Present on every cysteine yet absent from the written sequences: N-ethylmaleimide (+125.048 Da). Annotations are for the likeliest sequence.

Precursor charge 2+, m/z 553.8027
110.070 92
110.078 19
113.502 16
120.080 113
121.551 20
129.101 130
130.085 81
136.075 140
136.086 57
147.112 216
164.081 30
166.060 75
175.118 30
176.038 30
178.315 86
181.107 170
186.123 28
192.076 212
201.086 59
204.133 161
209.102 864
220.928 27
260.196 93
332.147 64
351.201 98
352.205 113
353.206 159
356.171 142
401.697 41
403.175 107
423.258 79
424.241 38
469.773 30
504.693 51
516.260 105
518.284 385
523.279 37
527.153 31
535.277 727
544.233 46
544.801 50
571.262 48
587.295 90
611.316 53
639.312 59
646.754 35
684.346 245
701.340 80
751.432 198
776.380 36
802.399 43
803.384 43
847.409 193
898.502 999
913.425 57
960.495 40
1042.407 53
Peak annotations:
147.11 y1 +K
260.20 y2 +I
423.26 y3 +Y
751.43 y6 +TNL
898.50 y7 +F
518.28 y8^2 +H
209.10 b2 +AH
356.17 b3 +F
571.26 b5 +TN
684.35 b6 +L
847.41 b7 +Y
960.50 b8 +I
129.10 y1-18
130.09 y1-17
181.11 a2
544.80 precursor-18^2
110.07 immonium H
120.08 immonium F
136.08 immonium Y
Suggested sequence: AHFTNLYIK (confidence 0.99)
Formula: C53H79N13O13 | Monoisotopic mass: 1105.5920 Da | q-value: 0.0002 | Residues whose order the peaks leave open: T4-N5

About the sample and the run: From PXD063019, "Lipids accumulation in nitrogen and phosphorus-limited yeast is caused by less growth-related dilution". Species listed for the study: Yarrowia lipolytica and Rhodotorula toruloides. Recorded for this sample: strain: IFO0880; material: cells; method: label-free data-dependent acquisition, Orbitrap Fusion Lumos. The sample was digested using trypsin. Fragmentation = HCD.